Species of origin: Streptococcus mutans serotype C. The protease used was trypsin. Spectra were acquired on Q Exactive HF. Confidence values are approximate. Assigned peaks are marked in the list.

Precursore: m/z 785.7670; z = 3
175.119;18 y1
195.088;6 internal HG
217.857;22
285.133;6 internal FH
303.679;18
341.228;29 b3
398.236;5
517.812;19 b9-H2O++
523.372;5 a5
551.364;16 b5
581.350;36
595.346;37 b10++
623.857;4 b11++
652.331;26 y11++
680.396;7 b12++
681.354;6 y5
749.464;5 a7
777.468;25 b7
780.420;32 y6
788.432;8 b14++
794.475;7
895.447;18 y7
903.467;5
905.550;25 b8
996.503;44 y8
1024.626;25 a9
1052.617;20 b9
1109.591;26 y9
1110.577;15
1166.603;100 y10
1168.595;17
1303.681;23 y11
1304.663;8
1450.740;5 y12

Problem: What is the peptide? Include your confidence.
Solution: ALRPLPEKFHGLTDVETIYR
Confidence: 99%

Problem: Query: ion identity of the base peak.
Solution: m/z: 1166.603 | Ion: y10 | Description: the last 10 residues (GLTDVETIYR), charge 1+

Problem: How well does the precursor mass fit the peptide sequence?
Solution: Calc. m/z 785.7655, error +1.9 ppm.

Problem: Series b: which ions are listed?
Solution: b3, b5, b7, b8, b9, b10, b11, b12 and b14.

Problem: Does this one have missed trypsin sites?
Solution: The chain stayed uncut after K8, which makes 1.